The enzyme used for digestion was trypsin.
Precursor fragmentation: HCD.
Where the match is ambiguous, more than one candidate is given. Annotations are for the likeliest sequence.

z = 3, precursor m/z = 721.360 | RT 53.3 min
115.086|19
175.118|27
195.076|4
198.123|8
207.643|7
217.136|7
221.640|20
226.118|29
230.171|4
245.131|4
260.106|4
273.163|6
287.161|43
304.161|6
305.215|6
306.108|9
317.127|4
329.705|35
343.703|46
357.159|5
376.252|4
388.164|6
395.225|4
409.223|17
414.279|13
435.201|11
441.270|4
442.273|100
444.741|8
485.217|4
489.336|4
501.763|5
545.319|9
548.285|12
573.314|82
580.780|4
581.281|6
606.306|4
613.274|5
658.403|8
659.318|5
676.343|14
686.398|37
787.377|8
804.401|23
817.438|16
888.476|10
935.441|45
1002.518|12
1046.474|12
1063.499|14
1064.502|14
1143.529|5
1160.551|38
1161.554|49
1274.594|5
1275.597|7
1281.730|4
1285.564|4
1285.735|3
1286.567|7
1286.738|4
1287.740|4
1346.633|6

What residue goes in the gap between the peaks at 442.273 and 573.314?
The gap comes to 131.041. The residue that fits is methionine (M), residue mass 131.040.

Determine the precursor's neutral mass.
From (m/z − 1.00728) × 3 we get 2161.058 Da.

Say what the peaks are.
175.118,y1+ +R
304.161,y2+ +E
435.201,y3+ +M
548.285,y4+ +L
676.343,y5+ +Q
804.401,y6+ +Q
935.441,y7+ +M
1063.499,y8+ +Q
1160.551,y9+ +P
580.780,y9++
1274.594,y10+ +N
442.273,b1+ +[+304.2071]-H
221.640,b1++
573.314,b2+ +M
287.161,b2++
686.398,b3+ +I
343.703,b3++
817.438,b4+ +M
409.223,b4++
888.476,b5+ +A
444.741,b5++
1002.518,b6+ +N
501.763,b6++
659.318,y5-NH3+
787.377,y6-NH3+
1046.474,y8-NH3+
1143.529,y9-NH3+
414.279,a1+
545.319,a2+
658.403,a3+
198.123,int. PQ-CO
217.136,int. MI-CO
226.118,int. PQ
245.131,int. MI
260.106,int. QM
317.127,int. MAN
357.159,int. PQM
388.164,int. QMQ
485.217,int. PQMQ
613.274,int. PQMQQ
305.215,tag ion
581.281,y9++ 13C
1064.502,y8+ 13C
1161.554,y9+ 13C
1275.597,y10+ 13C

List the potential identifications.
1. [+304.2071]-HMIMANPQMQQLMER 99%

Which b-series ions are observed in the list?
b1, b2, b3, b4, b5 and b6.

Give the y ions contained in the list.
y1, y2, y3, y4, y5, y6, y7, y8, y9 and y10.

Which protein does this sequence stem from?
Ubiquilin-4 (UBQLN4, Q9NRR5), residues 217 to 231.

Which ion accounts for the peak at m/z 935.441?
The ion y7+ gives the peak at m/z 935.441; it corresponds to the last 7 residues (MQQLMER), charge 1+.